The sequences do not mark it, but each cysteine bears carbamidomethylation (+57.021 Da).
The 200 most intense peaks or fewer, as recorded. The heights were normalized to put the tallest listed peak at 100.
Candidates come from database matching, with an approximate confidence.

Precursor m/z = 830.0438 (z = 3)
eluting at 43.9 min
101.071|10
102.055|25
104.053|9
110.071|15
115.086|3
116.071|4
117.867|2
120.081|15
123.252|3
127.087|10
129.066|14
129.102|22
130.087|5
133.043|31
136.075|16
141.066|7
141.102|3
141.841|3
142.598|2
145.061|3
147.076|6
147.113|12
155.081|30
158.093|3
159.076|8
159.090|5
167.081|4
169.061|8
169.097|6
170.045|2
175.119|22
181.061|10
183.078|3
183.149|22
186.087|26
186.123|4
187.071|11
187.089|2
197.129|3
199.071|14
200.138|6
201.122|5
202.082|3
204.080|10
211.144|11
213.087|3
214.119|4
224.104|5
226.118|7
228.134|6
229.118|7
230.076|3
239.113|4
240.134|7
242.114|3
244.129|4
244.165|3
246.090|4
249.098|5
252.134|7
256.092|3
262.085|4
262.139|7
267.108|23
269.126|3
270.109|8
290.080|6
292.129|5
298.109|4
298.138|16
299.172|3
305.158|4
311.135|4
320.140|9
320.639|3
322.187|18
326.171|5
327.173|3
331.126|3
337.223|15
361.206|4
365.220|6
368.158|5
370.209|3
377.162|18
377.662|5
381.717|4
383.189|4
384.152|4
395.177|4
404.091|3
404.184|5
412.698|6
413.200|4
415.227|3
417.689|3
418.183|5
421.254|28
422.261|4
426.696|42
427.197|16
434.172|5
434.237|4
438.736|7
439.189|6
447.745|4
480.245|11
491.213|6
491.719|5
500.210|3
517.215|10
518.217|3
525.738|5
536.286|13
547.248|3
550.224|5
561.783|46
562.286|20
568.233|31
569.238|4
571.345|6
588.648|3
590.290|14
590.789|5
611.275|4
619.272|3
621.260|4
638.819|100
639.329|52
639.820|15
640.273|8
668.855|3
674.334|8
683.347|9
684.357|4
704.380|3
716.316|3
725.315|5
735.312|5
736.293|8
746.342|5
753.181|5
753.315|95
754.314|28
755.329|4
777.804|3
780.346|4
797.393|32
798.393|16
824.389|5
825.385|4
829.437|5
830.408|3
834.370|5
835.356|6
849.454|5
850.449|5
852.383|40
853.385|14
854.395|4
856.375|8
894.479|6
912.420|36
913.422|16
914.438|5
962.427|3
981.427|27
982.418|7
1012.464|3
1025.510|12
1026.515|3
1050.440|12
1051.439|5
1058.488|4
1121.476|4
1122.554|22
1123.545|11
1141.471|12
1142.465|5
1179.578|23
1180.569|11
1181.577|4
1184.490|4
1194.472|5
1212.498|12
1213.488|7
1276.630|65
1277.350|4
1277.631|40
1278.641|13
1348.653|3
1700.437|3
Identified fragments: 175.119 y1, 322.187 y2, 421.254 y3, 536.286 y4, 683.347 y5, 797.393 y6, 912.420 y7, 1025.510 y8, 1122.554 y9, 561.783 y9 2+, 1179.578 y10, 590.290 y10 2+, 1276.630 y11, 638.819 y11 2+, 674.334 y12 2+, 267.108 b2, 368.158 b3, 439.189 b4, 568.233 b5, 320.140 b6 2+, 753.315 b7, 377.162 b7 2+, 852.383 b8, 426.696 b8 2+, 981.427 b9, 491.213 b9 2+, 1212.498 b11, 158.093 y1-NH3, 305.158 y2-NH3, 249.098 b2-H2O, 550.224 b5-H2O, 621.260 b6-H2O, 311.135 b6-H2O 2+, 735.312 b7-H2O, 736.293 b7-NH3, 834.370 b8-H2O, 835.356 b8-NH3, 417.689 b8-H2O 2+, 418.183 b8-NH3 2+, 1194.472 b11-H2O, 780.346 b15-NH3 2+, 239.113 a2, 725.315 a7, 824.389 a8, 127.087 int. PG-CO, 141.102 int. AP-CO, 155.081 int. PG, 169.097 int. AP, 183.149 int. PL-CO, 186.087 int. AN, 186.123 int. NV-CO, 201.122 int. VE-CO, 202.082 int. DN-CO, 211.144 int. PL, 214.119 int. NV, 226.118 int. APG, 229.118 int. VE, 230.076 int. DN, 252.134 int. PGP, 262.085 int. EC-CO, 290.080 int. EC, 326.171 int. PLD, 365.220 int. PGPL, 383.189 int. GPLD, 480.245 int. PGPLD, 102.055 imm(E), 110.071 imm(H), 120.081 imm(F), 133.043 imm(C(cam)), 187.089 int. AN isotope, 320.639 b6 2+ isotope, 377.662 b7 2+ isotope, 422.261 y3 isotope, 427.197 b8 2+ isotope, 491.719 b9 2+ isotope, 562.286 y9 2+ isotope, 569.238 b5 isotope, 590.789 y10 2+ isotope, 754.314 b7 isotope, 798.393 y6 isotope, 825.385 a8 isotope, 853.385 b8 isotope, 854.395 b8 2nd isotope, 913.422 y7 isotope, 1026.515 y8 isotope, 1277.631 y11 isotope, 1278.641 y11 2nd isotope
First choice: HETAEANVECAPGPLDNFDVFR
Estimated probability: 99%
PTMs: only the fixed ones
Cleavages seen: 20 of 21
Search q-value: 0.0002
Source protein: Kininogen (LOC106584303, A0A1S3PBB7)
Species: Salmo salar
Precursor neutral mass: 2487.110 Da
Order not fixed by the main ion series: H1-E2

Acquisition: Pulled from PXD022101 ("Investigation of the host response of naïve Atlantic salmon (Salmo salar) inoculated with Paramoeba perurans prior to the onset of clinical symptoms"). Material from Salmo salar was analysed. Naive Atlantic salmon were challenged with the amoeba Paramoeba perurans, the cause of amoebic gill disease, and gill and serum were sampled from unchallenged controls and at 2, 3, 4, 7, 9, 11 and 14 days post-inoculation (four fish per timepoint). Label-free proteomics compared each timepoint with naive controls to characterise the early host immune response. This deposit holds serum runs only. Sample details: material: blood serum. Digestion: trypsin. These are HCD spectra acquired on Q Exactive.